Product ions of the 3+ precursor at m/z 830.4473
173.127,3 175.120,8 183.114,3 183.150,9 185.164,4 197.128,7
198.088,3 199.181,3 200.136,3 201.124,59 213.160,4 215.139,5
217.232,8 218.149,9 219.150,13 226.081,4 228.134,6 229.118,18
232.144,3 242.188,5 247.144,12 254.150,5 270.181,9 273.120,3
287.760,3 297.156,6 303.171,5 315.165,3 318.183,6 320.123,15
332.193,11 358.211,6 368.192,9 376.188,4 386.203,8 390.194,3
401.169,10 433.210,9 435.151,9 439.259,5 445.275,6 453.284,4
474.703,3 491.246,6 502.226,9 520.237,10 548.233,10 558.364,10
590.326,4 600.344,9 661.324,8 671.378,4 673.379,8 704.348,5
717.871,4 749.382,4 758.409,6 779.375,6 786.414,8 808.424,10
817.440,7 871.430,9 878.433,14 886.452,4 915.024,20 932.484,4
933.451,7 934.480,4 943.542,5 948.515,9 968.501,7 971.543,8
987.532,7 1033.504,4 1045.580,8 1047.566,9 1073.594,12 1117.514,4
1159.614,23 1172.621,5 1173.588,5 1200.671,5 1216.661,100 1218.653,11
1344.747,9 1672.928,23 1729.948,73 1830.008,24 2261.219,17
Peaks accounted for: 185.164 internal LV-CO; 201.124 a2; 213.160 internal LV; 218.149 y2; 228.134 internal IN; 229.118 b2; 242.188 internal LK; 270.181 internal LVG; 273.120 internal GGAS; 315.165 y3-NH3; 318.183 internal GFL; 320.123 internal DGF; 332.193 y3; 376.188 internal FID; 401.169 b4; 433.210 internal LDGF; 445.275 y4; 520.237 a5; 548.233 b5; 558.364 y5; 661.324 b6; 673.379 y6; 915.024 y17^2+; 971.543 y18^2+; 1073.594 y20^2+; 1216.661 y10; 1344.747 y11; 1672.928 y15; 1729.948 y16; 2261.219 y21
Best candidate: DLDGFLVGGASLKPE[Carbamidomethyl]FIDIINAK
Est. probability: 0.65

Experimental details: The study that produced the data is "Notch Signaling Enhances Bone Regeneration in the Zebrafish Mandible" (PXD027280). This sample is of Danio rerio origin. The study asks how Notch signaling affects bone regeneration after mandibular injury in zebrafish, using pharmacological Notch inhibition and conditional transgenic Notch stimulation. Proteomics of the regenerating mandible tissue was used to examine how Notch shapes the metabolic landscape of the callus. Recorded for this sample: material: regenerating mandible tissue. Proteolytic enzyme: trypsin. Acquisition instrument: Q Exactive HF. Multiply charged fragments may be listed at their singly charged m/z, since the data were charge-deconvoluted.